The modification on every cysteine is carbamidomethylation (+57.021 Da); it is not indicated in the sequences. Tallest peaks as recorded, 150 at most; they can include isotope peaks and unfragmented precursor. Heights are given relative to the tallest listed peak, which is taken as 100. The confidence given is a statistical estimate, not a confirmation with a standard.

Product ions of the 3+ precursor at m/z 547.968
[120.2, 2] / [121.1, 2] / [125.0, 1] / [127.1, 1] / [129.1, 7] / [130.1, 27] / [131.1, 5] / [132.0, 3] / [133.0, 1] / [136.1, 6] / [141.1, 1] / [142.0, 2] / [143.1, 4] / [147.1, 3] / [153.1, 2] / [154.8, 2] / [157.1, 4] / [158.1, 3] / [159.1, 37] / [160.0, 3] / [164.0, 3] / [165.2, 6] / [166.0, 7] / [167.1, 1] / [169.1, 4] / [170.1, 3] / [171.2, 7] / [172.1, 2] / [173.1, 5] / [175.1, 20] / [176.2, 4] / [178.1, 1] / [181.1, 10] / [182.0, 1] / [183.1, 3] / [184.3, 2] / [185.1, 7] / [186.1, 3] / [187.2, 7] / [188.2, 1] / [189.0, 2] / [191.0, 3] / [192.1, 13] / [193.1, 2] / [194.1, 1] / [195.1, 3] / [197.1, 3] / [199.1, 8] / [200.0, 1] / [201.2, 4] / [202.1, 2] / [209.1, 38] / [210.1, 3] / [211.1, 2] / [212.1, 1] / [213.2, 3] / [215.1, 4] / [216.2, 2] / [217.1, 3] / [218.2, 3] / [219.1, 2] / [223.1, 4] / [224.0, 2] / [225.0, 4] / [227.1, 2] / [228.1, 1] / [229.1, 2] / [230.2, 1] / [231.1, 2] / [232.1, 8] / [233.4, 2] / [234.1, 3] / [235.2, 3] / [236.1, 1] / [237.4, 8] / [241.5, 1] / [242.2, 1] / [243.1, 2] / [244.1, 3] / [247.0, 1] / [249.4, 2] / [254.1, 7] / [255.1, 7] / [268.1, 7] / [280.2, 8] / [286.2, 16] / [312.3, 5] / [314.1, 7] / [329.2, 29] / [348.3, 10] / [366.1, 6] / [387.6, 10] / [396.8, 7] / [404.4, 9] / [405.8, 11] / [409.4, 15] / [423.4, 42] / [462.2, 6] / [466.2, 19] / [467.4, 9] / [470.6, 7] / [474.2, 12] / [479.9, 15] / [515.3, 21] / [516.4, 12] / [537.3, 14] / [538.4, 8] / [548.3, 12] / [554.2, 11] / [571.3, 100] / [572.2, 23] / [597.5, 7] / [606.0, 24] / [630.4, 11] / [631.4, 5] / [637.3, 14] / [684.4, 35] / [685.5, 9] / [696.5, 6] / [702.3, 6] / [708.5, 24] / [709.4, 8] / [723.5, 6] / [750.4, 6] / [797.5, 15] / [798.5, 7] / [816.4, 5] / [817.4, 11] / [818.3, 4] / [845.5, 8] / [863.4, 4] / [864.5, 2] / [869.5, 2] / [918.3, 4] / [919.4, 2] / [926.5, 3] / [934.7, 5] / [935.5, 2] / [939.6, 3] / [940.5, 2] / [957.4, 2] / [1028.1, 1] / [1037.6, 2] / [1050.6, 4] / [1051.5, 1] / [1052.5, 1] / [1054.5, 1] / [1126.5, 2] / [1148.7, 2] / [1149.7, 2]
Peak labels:
* 175.1 = y1 +R
* 474.2 = y4 +PMA
* 571.3 = y5 +P
* 286.2 = y5^2+
* 684.4 = y6 +I
* 797.5 = y7 +L
* 209.1 = b2 +AH
* 280.2 = b3 +A
* 845.5 = b8
* 423.4 = b8^2+
* 479.9 = b9^2+ +L
* 554.2 = y5-NH3
* 181.1 = a2
* 708.5 = b7 or y13-H2O^2+
* 572.2 = y5 isotope
* 685.5 = y6 isotope
* 798.5 = y7 isotope
Matches:
1) AHATLVDHLIPPMAR - 99%
Modified residues: none | Molecular formula: C73H120N22O19S | Theoretical neutral mass: 1640.8821 Da | From protein: Cobaltochelatase, CobN subunit (cobN, A0QZ17) | Species: Mycolicibacterium smegmatis | Residues whose order the peaks leave open: A1-H2, T4-H8, P12-A14

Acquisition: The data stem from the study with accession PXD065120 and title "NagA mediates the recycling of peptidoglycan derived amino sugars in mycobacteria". Species: Mycolicibacterium smegmatis. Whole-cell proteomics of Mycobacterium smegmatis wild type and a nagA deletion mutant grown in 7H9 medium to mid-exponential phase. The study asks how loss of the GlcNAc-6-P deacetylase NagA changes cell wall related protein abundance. Sample details: material: whole cells; medium: Middlebrook 7H9; time: mid-exponential phase (OD600 0.8); genotype: wild type. Digestion of the proteins employed trypsin. Acquisition instrument: Orbitrap Fusion. Fragment masses are of low resolution, good to about 0.5 m/z.